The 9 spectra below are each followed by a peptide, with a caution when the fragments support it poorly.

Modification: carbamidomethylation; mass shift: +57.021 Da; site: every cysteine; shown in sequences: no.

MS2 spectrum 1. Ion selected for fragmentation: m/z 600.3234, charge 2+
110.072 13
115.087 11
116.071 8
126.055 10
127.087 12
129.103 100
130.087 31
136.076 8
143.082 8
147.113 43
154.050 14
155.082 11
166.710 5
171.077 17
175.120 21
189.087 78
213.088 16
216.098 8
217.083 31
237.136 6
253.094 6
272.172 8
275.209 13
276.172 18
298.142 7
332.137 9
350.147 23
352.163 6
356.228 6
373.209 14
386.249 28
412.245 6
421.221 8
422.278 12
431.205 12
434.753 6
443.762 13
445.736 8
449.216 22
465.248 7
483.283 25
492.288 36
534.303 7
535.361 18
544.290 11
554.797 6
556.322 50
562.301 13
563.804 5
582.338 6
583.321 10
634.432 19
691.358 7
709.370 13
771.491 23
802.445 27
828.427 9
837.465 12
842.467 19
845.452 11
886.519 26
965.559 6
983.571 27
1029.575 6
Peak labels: 147.113 [y1] | 275.209 [y2] | 422.278 [y3] | 535.361 [y4] | 634.432 [y5] | 771.491 [y6] | 386.249 [y6^2+] | 886.519 [y7] | 443.762 [y7^2+] | 983.571 [y8] | 492.288 [y8^2+] | 217.083 [b2] | 129.103 [y1-H2O] | 130.087 [y1-NH3] | 189.087 [a2] | 350.147 [int PN[Deamidated]H] | 352.163 [int N[Deamidated]HV] | 449.216 [int PN[Deamidated]HV] | 465.248 [int N[Deamidated]HVI] | 562.301 [int PN[Deamidated]HVI] | 709.370 [int PN[Deamidated]HVIF] | 110.072 [immonium H]
Peptide matches: {"SEPN[Deamidated]HVIFKK": "very high, 99%"}
Chemical formula: C55H86N14O16 | Error: -2.0 ppm | Order not shown by the fragments: S1-E2

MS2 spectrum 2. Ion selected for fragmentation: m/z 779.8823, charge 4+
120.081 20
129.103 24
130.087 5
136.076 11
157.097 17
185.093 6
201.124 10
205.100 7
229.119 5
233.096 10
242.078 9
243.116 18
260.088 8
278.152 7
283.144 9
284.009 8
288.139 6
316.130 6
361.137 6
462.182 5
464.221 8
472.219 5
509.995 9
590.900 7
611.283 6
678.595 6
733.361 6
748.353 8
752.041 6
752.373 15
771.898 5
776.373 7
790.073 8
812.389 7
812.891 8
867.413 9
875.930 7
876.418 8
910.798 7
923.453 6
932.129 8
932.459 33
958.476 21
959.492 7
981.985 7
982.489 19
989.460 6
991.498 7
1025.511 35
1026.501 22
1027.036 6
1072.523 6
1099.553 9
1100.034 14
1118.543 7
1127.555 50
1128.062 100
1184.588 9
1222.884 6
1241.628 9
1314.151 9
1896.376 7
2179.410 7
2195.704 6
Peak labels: 278.152 [y2] | 464.221 [y4] | 611.283 [y5] | 748.353 [y6] | 958.476 [y8] | 1072.523 [y9] | 776.373 [y13^2+] | 875.930 [y15^2+] | 932.459 [y16^2+] | 981.985 [y17^2+] | 1025.511 [y18^2+] | 1127.555 [y20^2+] | 752.041 [y20^3+] | 1241.628 [y22^2+] | 157.097 [b2] | 288.139 [b3] | 1128.062 [b22^2+] | 1184.588 [b23^2+] | 130.087 [y1-NH3] | 867.413 [y15-NH3^2+] | 923.453 [y16-H2O^2+] | 1118.543 [y20-H2O^2+] | 472.219 [b5-H2O] | 129.103 [a2] | 201.124 [int DI-CO] | 205.100 [int MT-CO] | 229.119 [int DI] | 233.096 [int MT] | 242.078 [int GSD-H2O] | 260.088 [int GSD] | 361.137 [int TGSD] | 120.081 [immonium F] | 752.373 [y20^3+ isotope] | 982.489 [y17^2+ isotope]
Peptide matches: {"GVMTTGSDIGFSVIQAHDVQNPLHFGEMK at M+1": "high, 90%"}
Chemical formula: C136H211N37O43S2 | Order not shown by the fragments: G1-V2, T4-S7, D8-I9, G10-F11, Q15-A16, H17-Q20, G26-E27, M28-K29

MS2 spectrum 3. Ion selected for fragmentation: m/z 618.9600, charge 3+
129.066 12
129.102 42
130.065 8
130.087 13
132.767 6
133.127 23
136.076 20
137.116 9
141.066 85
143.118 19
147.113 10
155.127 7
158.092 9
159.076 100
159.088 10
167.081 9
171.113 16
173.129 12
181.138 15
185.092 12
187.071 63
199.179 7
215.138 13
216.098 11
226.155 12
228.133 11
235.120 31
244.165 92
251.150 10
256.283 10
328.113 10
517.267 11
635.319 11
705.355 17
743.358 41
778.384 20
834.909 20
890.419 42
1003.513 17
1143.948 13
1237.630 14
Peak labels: 147.113 [y1] | 244.165 [y2] | 517.267 [y5] | 743.358 [y7] | 890.419 [y8] | 1003.513 [y9] | 1237.630 [y11] | 834.909 [y16^2+] | 187.071 [b2] | 129.102 [y1-H2O] | 130.087 [y1-NH3] | 226.155 [y2-H2O] | 159.076 [a2] | 216.098 [a3] | 235.120 [int PH] | 251.150 [int HI]
Peptide matches: {"GEGGTTN[Deamidated]PHIFPEGSEPK": "moderate, 65%", "GEGGTTNPHIFPEGSEPK at M+1": "very low, 25%"}

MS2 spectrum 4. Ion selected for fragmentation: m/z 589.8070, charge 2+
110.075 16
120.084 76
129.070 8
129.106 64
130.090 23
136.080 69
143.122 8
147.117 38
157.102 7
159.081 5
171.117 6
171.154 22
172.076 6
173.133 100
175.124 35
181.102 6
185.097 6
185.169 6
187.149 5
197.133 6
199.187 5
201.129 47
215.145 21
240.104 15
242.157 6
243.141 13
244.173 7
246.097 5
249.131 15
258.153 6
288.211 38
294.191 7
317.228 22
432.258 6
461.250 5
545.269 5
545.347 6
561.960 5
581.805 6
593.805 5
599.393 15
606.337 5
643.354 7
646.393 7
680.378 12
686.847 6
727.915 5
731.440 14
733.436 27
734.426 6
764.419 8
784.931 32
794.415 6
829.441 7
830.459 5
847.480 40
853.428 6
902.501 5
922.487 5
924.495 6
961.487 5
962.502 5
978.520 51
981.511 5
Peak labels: 829.441 [y8-H2O]
Peptide matches: {"SLMNSTIN[Deamidated]GIK": "very low, 35%", "SLMN[Deamidated]STINGIK": "very low, 15%", "SLMNSTINGIK at M+1": "very low, 10%", "something unlisted": "low, 40%"}

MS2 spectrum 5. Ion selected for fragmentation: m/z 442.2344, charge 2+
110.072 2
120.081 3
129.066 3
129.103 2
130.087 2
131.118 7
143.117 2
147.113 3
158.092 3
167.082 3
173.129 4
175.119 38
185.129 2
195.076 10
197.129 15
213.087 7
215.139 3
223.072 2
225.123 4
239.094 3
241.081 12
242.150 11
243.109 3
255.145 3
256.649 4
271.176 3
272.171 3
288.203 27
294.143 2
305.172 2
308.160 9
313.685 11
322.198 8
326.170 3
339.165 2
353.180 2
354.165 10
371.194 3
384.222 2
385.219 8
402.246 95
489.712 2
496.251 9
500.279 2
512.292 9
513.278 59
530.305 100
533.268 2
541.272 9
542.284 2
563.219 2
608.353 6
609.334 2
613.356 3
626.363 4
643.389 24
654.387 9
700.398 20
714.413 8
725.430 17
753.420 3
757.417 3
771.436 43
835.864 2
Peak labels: 175.119 [y1] | 288.203 [y2] | 402.246 [y3] | 530.305 [y4] | 643.389 [y5] | 322.198 [y5^2+] | 241.081 [b2] | 354.165 [b3] | 158.092 [y1-NH3] | 271.176 [y2-NH3] | 385.219 [y3-NH3] | 512.292 [y4-H2O] | 513.278 [y4-NH3] | 626.363 [y5-NH3] | 313.685 [y5-NH3^2+] | 223.072 [b2-H2O] | 213.087 [a2] | 326.170 [a3] | 242.150 [int LQ] | 243.109 [int QN] | 353.180 [int ELQ-H2O] | 371.194 [int ELQ]
Peptide matches: {"[Gln->pyro-Glu]-QELQNLR": "very high, 99%"}
Chemical formula: C37H62N12O13 | Error: -1.9 ppm | Order not shown by the fragments: Q1-E2

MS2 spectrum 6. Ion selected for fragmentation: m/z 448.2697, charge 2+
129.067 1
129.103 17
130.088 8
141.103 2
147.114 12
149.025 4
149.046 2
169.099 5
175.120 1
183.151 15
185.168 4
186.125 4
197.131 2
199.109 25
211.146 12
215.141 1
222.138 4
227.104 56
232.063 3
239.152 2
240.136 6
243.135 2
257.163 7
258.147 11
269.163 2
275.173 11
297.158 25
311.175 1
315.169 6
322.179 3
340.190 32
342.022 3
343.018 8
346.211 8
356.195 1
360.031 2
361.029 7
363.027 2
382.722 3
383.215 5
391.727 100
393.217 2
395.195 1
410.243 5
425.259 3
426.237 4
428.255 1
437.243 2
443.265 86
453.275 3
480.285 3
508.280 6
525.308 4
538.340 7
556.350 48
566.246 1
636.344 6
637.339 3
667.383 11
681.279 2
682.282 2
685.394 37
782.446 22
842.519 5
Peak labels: 147.114 [y1] | 275.173 [y2] | 346.211 [y3] | 443.265 [y4] | 222.138 [y4^2+] | 556.350 [y5] | 685.394 [y6] | 782.446 [y7] | 391.727 [y7^2+] | 211.146 [b2] | 340.190 [b3] | 453.275 [b4] | 129.103 [y1-H2O] | 130.088 [y1-NH3] | 257.163 [y2-H2O] | 258.147 [y2-NH3] | 426.237 [y4-NH3] | 667.383 [y6-H2O] | 382.722 [y7-H2O^2+] | 383.215 [y7-NH3^2+] | 322.179 [b3-H2O] | 183.151 [a2] | 141.103 [int PA-CO] | 169.099 [int PA] | 199.109 [int PE-CO] | 215.141 [int EL-CO] | 227.104 [int PE] | 243.135 [int EL] | 297.158 [int PAQ] | 410.243 [int LPAQ] | 437.243 [int PELP] | 508.280 [int PELPA] | 636.344 [int PELPAQ]
Peptide matches: {"LPELPAQK": "very high, 99%"}
Chemical formula: C41H70N10O12 | Error: +8.2 ppm | Order not shown by the fragments: none

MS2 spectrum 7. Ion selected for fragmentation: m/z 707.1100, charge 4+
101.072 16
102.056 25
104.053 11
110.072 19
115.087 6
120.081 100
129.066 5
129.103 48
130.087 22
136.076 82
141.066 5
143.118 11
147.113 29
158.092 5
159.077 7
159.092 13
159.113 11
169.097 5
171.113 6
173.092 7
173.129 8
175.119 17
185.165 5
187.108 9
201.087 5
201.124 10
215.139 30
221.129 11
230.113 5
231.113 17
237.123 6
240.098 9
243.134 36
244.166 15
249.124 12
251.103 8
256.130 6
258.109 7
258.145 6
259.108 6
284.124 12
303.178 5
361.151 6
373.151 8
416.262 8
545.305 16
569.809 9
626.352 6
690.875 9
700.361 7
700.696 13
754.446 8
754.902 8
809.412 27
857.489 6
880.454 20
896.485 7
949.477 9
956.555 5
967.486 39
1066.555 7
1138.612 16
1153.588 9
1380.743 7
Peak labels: 175.119 [y1] | 303.178 [y2] | 416.262 [y3] | 545.305 [y4] | 809.412 [y6] | 880.454 [y7] | 967.486 [y8] | 1066.555 [y9] | 1153.588 [y10] | 243.134 [b2] | 754.446 [b6] | 1138.612 [b10] | 569.809 [b10^2+] | 626.352 [b11^2+] | 1380.743 [b12] | 690.875 [b12^2+] | 754.902 [b13^2+] | 158.092 [y1-NH3] | 949.477 [y8-H2O] | 215.139 [a2] | 141.066 [int TG-H2O] | 159.077 [int TG] | 159.113 [int SV-CO] | 169.097 [int SV-H2O] | 173.092 [int AT] | 187.108 [int SV] | 230.113 [int EQ-CO] | 240.098 [int EQ-H2O] | 251.103 [int YS] | 256.130 [int PTG] | 258.109 [int EQ] | 258.145 [int VSA] | 101.072 [immonium Q] | 102.056 [immonium E] | 136.076 [immonium Y]
Peptide matches: {"LELELRPTGEIEQYSVSATYELQR at M+1": "moderate, 65%", "LELELRPTGEIEQ[Deamidated]YSVSATYELQR": "very low, 20%"}

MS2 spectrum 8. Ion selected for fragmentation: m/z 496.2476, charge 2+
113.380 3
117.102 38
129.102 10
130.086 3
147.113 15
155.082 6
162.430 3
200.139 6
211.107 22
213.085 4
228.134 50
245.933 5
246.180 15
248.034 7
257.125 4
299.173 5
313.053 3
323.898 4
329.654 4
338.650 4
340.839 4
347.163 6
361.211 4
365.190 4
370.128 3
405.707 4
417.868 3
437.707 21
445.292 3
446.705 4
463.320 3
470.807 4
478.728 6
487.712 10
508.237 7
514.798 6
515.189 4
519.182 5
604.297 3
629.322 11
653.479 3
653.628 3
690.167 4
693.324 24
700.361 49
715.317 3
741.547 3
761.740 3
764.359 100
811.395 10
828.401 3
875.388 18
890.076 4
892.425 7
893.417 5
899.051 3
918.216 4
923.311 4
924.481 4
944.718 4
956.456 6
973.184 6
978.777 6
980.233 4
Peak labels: 147.113 [y1] | 246.180 [y2] | 361.211 [y3] | 508.237 [y4] | 693.324 [y6] | 347.163 [y6^2+] | 764.359 [y7] | 892.425 [y8] | 446.705 [y8^2+] | 228.134 [b2] | 299.173 [b3] | 129.102 [y1-H2O] | 130.086 [y1-NH3] | 629.322 [y6-CH4SO] | 338.650 [y6-NH3^2+] | 700.361 [y7-CH4SO] | 875.388 [y8-NH3] | 437.707 [y8-H2O^2+] | 211.107 [b2-NH3] | 200.139 [a2] | 257.125 [int QAG]
Peptide matches: {"VQAGQM[Oxidation]DVK": "very high, 99%"}
Chemical formula: C40H70N12O15S | Error: +0.2 ppm | Order not shown by the fragments: G4-Q5

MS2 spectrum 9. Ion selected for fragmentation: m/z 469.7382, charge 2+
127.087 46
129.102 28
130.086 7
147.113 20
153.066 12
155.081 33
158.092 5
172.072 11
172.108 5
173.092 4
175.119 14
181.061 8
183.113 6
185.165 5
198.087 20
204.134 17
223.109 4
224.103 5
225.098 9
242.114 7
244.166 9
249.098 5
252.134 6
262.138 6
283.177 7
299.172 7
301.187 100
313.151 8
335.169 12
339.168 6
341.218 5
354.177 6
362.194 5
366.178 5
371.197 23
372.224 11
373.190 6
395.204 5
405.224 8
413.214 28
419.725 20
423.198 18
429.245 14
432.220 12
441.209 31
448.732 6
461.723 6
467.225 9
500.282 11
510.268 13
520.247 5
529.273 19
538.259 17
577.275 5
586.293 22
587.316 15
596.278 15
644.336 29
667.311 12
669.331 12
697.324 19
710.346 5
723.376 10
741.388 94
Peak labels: 147.113 [y1] | 204.134 [y2] | 301.187 [y3] | 372.224 [y4] | 429.245 [y5] | 500.282 [y6] | 587.316 [y7] | 644.336 [y8] | 741.388 [y9] | 371.197 [y9^2+] | 419.725 [y10^2+] | 198.087 [b2] | 129.102 [y1-H2O] | 130.086 [y1-NH3] | 283.177 [y3-H2O] | 723.376 [y9-H2O] | 362.194 [y9-H2O^2+] | 127.087 [int PG-CO] | 155.081 [int PG] | 224.103 [int PGS-H2O] | 242.114 [int PGS] | 252.134 [int PPG] | 313.151 [int PGSA] | 339.168 [int PPGS] | 441.209 [int PGSAGA] | 467.225 [int PPGSAG]
Peptide matches: {"[Carbamyl]-GPPGSAGAPGK": "very high, 99%"}
Chemical formula: C39H63N13O14 | Error: +0.1 ppm | Order not shown by the fragments: none

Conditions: Organism: Homo sapiens. Protease used: trypsin. Fragmented using HCD.